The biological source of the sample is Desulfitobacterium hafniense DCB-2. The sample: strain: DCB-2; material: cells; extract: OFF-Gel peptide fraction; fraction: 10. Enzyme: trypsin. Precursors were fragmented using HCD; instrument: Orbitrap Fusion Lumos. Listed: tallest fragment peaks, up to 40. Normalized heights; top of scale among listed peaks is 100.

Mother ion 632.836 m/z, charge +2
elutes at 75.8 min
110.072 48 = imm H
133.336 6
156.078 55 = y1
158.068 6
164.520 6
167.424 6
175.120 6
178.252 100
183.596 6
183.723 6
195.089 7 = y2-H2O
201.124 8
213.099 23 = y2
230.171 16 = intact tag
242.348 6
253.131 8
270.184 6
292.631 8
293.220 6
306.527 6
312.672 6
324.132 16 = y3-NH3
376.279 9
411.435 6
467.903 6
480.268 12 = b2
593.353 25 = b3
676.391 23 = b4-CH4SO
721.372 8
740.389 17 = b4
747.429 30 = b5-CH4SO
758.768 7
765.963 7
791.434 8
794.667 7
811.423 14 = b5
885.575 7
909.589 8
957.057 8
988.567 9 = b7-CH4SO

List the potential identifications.
(tmt)-YSLM(ox)AIQGH
Estimated confidence: firm

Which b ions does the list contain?
b2, b3, b4 and b5.